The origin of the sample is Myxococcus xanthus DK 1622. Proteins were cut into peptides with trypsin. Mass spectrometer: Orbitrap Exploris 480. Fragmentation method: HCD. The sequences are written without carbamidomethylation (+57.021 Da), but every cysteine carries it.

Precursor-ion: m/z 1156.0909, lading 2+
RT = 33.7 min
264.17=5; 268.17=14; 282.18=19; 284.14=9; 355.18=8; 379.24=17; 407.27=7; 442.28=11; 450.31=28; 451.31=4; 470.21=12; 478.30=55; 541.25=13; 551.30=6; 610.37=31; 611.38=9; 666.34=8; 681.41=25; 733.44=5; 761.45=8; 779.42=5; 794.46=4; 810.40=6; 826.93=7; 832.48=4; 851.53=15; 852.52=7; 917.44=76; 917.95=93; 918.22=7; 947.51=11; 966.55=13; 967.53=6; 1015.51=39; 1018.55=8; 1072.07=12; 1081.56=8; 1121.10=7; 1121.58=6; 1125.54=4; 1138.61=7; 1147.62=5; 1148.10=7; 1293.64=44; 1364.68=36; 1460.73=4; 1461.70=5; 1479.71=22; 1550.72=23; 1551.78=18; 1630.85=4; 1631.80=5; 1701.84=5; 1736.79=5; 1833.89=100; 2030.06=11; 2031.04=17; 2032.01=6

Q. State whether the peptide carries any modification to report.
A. No modification to report.

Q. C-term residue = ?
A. Arginine (R)

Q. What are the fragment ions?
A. 264.17 is b3-H2O, 268.17 is internal VAP, 282.18 is b3, 284.14 is internal PW, 355.18 is internal PWA, 379.24 is b4, 407.27 is internal PLPV, 442.28 is y4, 470.21 is internal PWAD, 478.30 is b5, 541.25 is internal PWADA, 551.30 is internal PVPWA, 610.37 is y6, 681.41 is y7, 761.45 is b7, 832.48 is b8, 851.53 is y9, 917.44 is y18^2, 917.95 is y18^2 M+1, 947.51 is b9, 966.55 is y10, 1015.51 is y20^2, 1018.55 is b10, 1072.07 is y21^2, 1081.56 is y11, 1293.64 is y13, 1364.68 is y14, 1461.70 is y15-H2O, 1479.71 is y15, 1550.72 is y16, 1701.84 is b17, 1736.79 is y17, 1833.89 is y18

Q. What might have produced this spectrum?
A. APLPVPWADAPDDDAVAPAPVAR
P(correct): 99%